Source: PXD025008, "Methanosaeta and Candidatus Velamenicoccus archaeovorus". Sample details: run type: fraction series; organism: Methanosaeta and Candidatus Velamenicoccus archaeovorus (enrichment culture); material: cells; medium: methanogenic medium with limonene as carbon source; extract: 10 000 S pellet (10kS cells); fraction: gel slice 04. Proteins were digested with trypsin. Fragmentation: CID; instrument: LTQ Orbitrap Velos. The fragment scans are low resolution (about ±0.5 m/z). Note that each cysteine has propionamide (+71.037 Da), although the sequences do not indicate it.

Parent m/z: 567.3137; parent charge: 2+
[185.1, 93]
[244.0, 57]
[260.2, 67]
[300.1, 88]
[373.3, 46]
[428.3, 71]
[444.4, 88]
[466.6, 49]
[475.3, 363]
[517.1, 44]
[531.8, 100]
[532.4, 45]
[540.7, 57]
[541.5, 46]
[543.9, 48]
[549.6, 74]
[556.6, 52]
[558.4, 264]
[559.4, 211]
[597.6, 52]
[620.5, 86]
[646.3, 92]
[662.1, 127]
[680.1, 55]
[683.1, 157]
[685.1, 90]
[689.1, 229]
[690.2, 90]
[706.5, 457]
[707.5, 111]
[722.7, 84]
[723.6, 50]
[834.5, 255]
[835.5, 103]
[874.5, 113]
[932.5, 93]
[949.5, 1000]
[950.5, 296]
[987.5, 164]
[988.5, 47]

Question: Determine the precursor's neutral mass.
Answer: It is 1132.613 Da, since (m/z − 1.00728) × 2 gives that value.

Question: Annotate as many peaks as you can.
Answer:
  185.1 b(2)
  260.2 y(2)
  300.1 b(3)
  373.3 y(3)
  428.3 b(4)
  444.4 y(4)
  475.3 y(8)^2
  531.8 y(9)^2
  558.4 precursor-H2O^2
  559.4 y(5)
  706.5 y(6)
  707.5 y(6) iso1
  834.5 y(7)
  835.5 y(7) iso1
  874.5 b(8)
  932.5 y(8)-NH3
  949.5 y(8)
  950.5 y(8) iso1
  987.5 b(9)
  988.5 b(9) iso1

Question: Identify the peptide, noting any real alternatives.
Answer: ALDQFDALLK
Estimated confidence: 99%

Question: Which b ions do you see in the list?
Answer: b2, b3, b4, b8 and b9.

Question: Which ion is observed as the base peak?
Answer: The peak at m/z 949.5 belongs to y(8), i.e. the last 8 residues (DQFDALLK), charge 1+.

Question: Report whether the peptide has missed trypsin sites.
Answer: None present.